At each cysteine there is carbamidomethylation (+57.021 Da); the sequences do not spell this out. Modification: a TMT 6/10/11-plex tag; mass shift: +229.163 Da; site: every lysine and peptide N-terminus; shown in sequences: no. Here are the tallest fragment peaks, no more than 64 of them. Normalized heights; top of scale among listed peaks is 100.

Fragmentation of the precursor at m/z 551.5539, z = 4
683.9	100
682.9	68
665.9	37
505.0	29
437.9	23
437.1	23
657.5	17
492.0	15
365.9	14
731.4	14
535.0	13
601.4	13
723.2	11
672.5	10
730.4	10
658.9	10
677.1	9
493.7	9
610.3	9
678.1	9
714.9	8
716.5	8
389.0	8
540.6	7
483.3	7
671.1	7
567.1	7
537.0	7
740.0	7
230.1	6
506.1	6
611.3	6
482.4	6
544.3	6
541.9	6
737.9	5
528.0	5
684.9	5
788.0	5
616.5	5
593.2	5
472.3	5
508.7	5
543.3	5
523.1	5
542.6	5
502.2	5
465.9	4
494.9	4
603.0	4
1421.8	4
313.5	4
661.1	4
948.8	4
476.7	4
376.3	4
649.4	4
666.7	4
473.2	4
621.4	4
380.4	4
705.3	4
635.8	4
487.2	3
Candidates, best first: {"RNEEDENKPQEK": "99%"}
PTMs: only the fixed ones | Molecular formula: C84[13C]12H158N23[15N]3O32 | Protein: Uncharacterized protein KIAA0513 (KIAA0513, O60268) | Species: Homo sapiens | Measured neutral mass: 2202.186 Da
Peak identities:
365.9,y4++
376.3,y1
437.1,b5++
472.3,a2
482.4,b2-H2O
483.3,b2-NH3
487.2,y2-H2O
492.0,b8+++
505.0,y2
506.1,y2 iso1
544.3,y5++
601.4,y6++ or a3
610.3,b11+++
665.9,y7++
714.9,y8-NH3++ or y8-H2O++
723.2,y8++
730.4,y4
788.0,y9++

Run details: organism=Homo sapiens. The study maps phosphorylation signaling events during GPVI/ITAM-mediated stimulation of human platelets using a TMT-based phosphoproteomics workflow with causal inference analysis. Washed platelets from healthy donors were stimulated with the GPVI agonist CRP-XL under two conditions (with or without secondary-mediator inhibitors, both with Integrilin), and the multiplexed samples were enriched for phosphotyrosine peptides and then for phosphopeptides with TiO2. Recorded for this sample: material: washed platelets; clinical group: healthy; extract: phosphotyrosine immunoaffinity enriched peptides. The sample was digested using trypsin. Ions fragmented via CID. Fragment tolerance: 0.5 m/z.